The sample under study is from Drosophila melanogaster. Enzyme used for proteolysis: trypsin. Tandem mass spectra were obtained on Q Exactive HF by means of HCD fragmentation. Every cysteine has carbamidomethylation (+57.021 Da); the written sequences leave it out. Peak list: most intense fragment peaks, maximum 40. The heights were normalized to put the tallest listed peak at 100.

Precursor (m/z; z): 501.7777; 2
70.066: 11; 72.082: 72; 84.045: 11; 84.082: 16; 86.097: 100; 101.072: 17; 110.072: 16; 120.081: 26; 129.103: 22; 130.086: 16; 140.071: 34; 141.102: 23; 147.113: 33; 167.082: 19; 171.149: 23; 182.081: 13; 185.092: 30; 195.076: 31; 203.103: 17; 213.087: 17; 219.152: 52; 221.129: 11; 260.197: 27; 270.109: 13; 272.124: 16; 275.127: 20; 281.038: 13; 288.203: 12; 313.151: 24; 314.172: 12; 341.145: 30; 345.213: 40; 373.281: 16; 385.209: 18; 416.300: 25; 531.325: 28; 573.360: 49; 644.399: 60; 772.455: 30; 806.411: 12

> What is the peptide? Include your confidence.
ETGAAAELLK
Match probability: 99%

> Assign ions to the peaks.
| m/z | ion |
|---|---|
| 84.045 | immonium E-H2O |
| 84.082 | immonium K-NH3 |
| 86.097 | immonium L/I |
| 129.103 | y1-H2O |
| 130.086 | y1-NH3 |
| 147.113 | y1 |
| 203.103 | a2 |
| 213.087 | b2-H2O |
| 260.197 | y2 |
| 270.109 | b3-H2O |
| 272.124 | int. AAE |
| 314.172 | int. AEL |
| 341.145 | b4-H2O |
| 373.281 | y3 |
| 385.209 | int. AAEL |
| 573.360 | y5 |
| 644.399 | y6 |
| 772.455 | y8 |